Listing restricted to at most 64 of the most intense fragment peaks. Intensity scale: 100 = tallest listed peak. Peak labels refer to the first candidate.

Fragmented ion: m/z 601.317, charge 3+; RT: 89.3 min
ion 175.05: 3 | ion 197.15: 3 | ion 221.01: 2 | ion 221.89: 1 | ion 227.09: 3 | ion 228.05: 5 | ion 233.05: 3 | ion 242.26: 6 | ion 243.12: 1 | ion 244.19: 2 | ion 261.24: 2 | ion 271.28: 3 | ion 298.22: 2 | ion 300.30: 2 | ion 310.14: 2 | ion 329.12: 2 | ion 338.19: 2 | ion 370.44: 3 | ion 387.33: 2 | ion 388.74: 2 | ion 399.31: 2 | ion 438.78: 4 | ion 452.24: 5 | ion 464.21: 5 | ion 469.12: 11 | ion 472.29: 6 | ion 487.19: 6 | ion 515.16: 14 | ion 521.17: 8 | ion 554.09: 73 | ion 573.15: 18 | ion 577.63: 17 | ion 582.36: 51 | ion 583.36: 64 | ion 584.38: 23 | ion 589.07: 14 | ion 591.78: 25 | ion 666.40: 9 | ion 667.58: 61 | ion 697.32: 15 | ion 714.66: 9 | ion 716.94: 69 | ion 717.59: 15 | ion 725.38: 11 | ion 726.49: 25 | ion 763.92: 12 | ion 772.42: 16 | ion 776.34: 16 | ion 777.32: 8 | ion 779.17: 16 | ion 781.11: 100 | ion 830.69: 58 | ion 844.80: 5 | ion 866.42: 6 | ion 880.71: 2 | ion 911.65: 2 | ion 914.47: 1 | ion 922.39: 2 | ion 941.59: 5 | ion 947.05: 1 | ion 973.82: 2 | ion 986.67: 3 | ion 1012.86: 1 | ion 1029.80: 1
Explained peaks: 667.58: y11 2+, 716.94: y12 2+, 781.11: y13 2+, 830.69: y14 2+, 554.09: y14 3+, 577.63: y15 3+, 242.26: b3, 469.12: b5, 582.36: b6, 697.32: b7, 591.78: b11 2+, 763.92: b14 2+, 329.12: y3-H2O, 452.24: b5-NH3
Call: AAVQVLDDIEKC(cam)LAEK, 99%
Elemental formula: C77H132N20O27S | Calculated mass: 1800.9292 Da | Share of listed intensity explained: 58% | Backbone bonds with an ion: 9 of 15 | Observed mass: 1800.929 Da | Stretches of unproven order: D8-K11, C12-A14, E15-K16

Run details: The runs appear to be MaxQuant result tables from an Orbitrap Elite acquisition labelled 'Sol', possibly a soluble fraction, numbered 2 to 6. The sample was digested using trypsin. Expect fragment mass errors of up to 0.5 m/z.